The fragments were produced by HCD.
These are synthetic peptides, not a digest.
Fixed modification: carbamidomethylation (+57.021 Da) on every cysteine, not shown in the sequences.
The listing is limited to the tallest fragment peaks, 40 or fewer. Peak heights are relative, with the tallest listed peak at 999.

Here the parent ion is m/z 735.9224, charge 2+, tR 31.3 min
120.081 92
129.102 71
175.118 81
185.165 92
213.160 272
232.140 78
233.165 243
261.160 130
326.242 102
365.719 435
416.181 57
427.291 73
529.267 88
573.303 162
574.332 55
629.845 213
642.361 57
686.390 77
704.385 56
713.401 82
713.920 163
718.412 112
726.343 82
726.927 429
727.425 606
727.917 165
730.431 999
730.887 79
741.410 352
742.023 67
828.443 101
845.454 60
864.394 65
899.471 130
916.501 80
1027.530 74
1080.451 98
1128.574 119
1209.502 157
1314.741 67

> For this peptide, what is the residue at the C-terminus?
R, arginine.

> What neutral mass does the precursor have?
That works out to 1469.830 Da: (m/z − 1.00728) × 2.

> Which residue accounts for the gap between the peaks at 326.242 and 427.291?
Here the gap is 101.049, a match for threonine (T) with its residue mass of 101.048.

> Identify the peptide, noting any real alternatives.
VLLTQADALASRGR
Conf.: 0.99

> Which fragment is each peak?
175.118: y1 +R, 232.140: y2 +G, 730.431: y7, 365.719: y7++, 845.454: y8 +D, 916.501: y9 +A, 573.303: y11++ +TQ, 629.845: y12++ +L, 686.390: y13++ +L, 213.160: b2 +VL, 326.242: b3 +L, 427.291: b4 +T, 741.410: b7 +QAD, 642.361: y6-NH3, 713.401: y7-NH3, 828.443: y8-NH3, 899.471: y9-NH3, 1027.530: y10-NH3, 1128.574: y11-NH3, 185.165: a2, 726.927: precursor-H2O++, 727.425: precursor-H2O++ M+1

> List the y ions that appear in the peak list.
y1, y2, y7, y8, y9, y11, y12 and y13.

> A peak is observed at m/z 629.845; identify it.
Assignment for m/z 629.845: y12++, i.e. the last 12 residues (LTQADALASRGR), charge 2+.

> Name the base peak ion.
The peak at m/z 730.431 comes from y7, that is, the last 7 residues (ALASRGR), charge 1+.